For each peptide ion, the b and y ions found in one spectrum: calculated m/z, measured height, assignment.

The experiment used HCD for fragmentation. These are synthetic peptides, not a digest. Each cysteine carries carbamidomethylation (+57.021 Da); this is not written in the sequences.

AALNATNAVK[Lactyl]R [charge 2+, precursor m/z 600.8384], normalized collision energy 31
1. 143.081,"22" = b2
2. 175.119,"100" = y1
3. 256.166,"15" = b3
4. 370.208,"6" = b4
5. 375.235,"15" = y2
6. 441.246,"5" = b5
7. 474.303,"19" = y3
8. 545.341,"13" = y4
9. 656.336,"3" = b7
10. 659.383,"28" = y5
11. 727.373,"1" = b8
12. 760.431,"58" = y6
13. 826.442,"1" = b9
14. 831.468,"45" = y7
15. 945.511,"63" = y8
16. 1058.595,"5" = y9

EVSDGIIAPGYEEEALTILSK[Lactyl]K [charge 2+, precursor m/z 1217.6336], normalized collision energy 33
1. 147.113,"21" = y1
2. 229.118,"38" = b2
3. 316.150,"20" = b3
4. 347.229,"28" = y2
5. 434.261,"73" = y3
6. 488.199,"57" = b5
7. 547.345,"68" = y4
8. 601.283,"92" = b6
9. 660.429,"43" = y5
10. 714.367,"21" = b7
11. 761.477,"70" = y6
12. 874.561,"37" = y7
13. 945.598,"31" = y8
14. 1649.863,"100" = y14
15. 1720.900,"43" = y15

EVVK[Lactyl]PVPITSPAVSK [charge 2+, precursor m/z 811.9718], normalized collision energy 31
1. 147.113,"46" = y1
2. 229.118,"33" = b2
3. 234.145,"7" = y2
4. 333.213,"2" = y3
5. 404.250,"1" = y4
6. 450.263,"7" = y9^2+
7. 499.798,"1" = y10^2+
8. 501.303,"24" = y5
9. 528.303,"12" = b4
10. 548.324,"2" = y11^2+
11. 588.335,"13" = y6
12. 625.356,"3" = b5
13. 648.382,"4" = y12^2+
14. 689.383,"6" = y7
15. 899.520,"79" = y9
16. 998.588,"9" = y10
17. 1095.641,"100" = y11
18. 1290.730,"2" = b12
19. 1295.757,"7" = y12
20. 1394.825,"1" = y13

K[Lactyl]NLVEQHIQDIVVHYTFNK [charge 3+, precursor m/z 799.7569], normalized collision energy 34
1. 147.113,"49" = y1
2. 261.156,"26" = y2
3. 315.166,"100" = b2
4. 405.201,"8" = y6^2+
5. 408.224,"11" = y3
6. 428.250,"76" = b3
7. 461.243,"11" = b7^2+
8. 509.272,"36" = y4
9. 527.319,"10" = b4
10. 560.811,"7" = y9^2+
11. 639.328,"16" = b10^2+
12. 672.335,"38" = y5
13. 807.425,"14" = y13^2+
14. 809.394,"38" = y6
15. 908.462,"28" = y7
16. 921.479,"9" = b7
17. 935.976,"10" = y15^2+
18. 985.510,"15" = y16^2+
19. 1007.531,"22" = y8
20. 1034.563,"12" = b8
21. 1042.052,"14" = y17^2+
22. 1099.074,"10" = y18^2+
23. 1120.615,"14" = y9
24. 1235.642,"15" = y10
25. 1277.648,"8" = b10
26. 1363.700,"20" = y11
27. 1476.785,"15" = y12

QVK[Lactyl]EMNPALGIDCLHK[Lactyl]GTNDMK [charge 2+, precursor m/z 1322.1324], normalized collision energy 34
1. 147.113,"45" = y1
2. 228.134,"65" = b2
3. 278.153,"100" = y2
4. 428.250,"71" = b3
5. 557.293,"62" = b4
6. 665.292,"56" = y6
7. 865.408,"67" = y7

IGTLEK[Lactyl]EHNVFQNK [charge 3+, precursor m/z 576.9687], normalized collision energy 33
1. 131.081,"6" = y2^2+
2. 147.113,"42" = y1
3. 171.113,"51" = b2
4. 261.156,"65" = y2
5. 272.160,"20" = b3
6. 375.201,"7" = y6^2+
7. 389.214,"21" = y3
8. 443.730,"16" = y7^2+
9. 508.251,"4" = y8^2+
10. 536.283,"51" = y4
11. 608.309,"42" = y9^2+
12. 635.351,"16" = y5
13. 672.831,"56" = y10^2+
14. 714.403,"4" = b6
15. 729.373,"48" = y11^2+
16. 749.394,"30" = y6
17. 779.897,"25" = y12^2+
18. 808.407,"100" = y13^2+
19. 843.446,"8" = b7
20. 886.453,"45" = y7
21. 1015.496,"34" = y8
22. 1215.612,"24" = y9
23. 1344.654,"15" = y10
24. 1457.738,"4" = y11

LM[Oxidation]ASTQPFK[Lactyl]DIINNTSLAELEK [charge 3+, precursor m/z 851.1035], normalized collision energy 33
1. 147.113,"49" = y1
2. 261.127,"39" = b2
3. 276.155,"26" = y2
4. 332.164,"26" = b3
5. 389.239,"28" = y3
6. 419.196,"15" = b4
7. 518.282,"29" = y4
8. 589.319,"48" = y5
9. 648.302,"66" = b6
10. 702.403,"21" = y6
11. 789.435,"46" = y7
12. 890.483,"36" = y8
13. 892.423,"17" = b8
14. 952.504,"22" = y16^2+
15. 1004.526,"48" = y9
16. 1118.569,"100" = y10
17. 1207.566,"33" = b10
18. 1231.653,"70" = y11
19. 1320.650,"12" = b11
20. 1344.737,"12" = y12
21. 1459.764,"27" = y13

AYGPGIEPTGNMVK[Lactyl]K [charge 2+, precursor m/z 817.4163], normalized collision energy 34
1. 147.113,"7" = y1
2. 235.108,"8" = b2
3. 292.129,"4" = b3
4. 347.229,"25" = y2
5. 389.182,"1" = b4
6. 446.203,"5" = b5
7. 446.297,"8" = y3
8. 473.755,"3" = y8^2+
9. 559.287,"5" = b6
10. 577.338,"6" = y4
11. 671.855,"10" = y12^2+
12. 688.330,"2" = b7
13. 691.381,"3" = y5
14. 700.366,"3" = y13^2+
15. 748.402,"10" = y6
16. 849.450,"7" = y7
17. 946.503,"100" = y8
18. 1075.545,"34" = y9
19. 1188.629,"7" = y10
20. 1245.651,"10" = y11
21. 1342.703,"4" = y12
22. 1399.725,"5" = y13

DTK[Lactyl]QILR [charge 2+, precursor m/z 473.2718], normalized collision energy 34
1. 175.119,"52" = y1
2. 217.082,"9" = b2
3. 273.132,"1" = b4^2+
4. 288.203,"41" = y2
5. 365.235,"11" = y5^2+
6. 401.287,"44" = y3
7. 415.758,"2" = y6^2+
8. 417.198,"8" = b3
9. 529.346,"100" = y4
10. 545.257,"2" = b4
11. 658.341,"1" = b5
12. 729.462,"75" = y5
13. 830.509,"2" = y6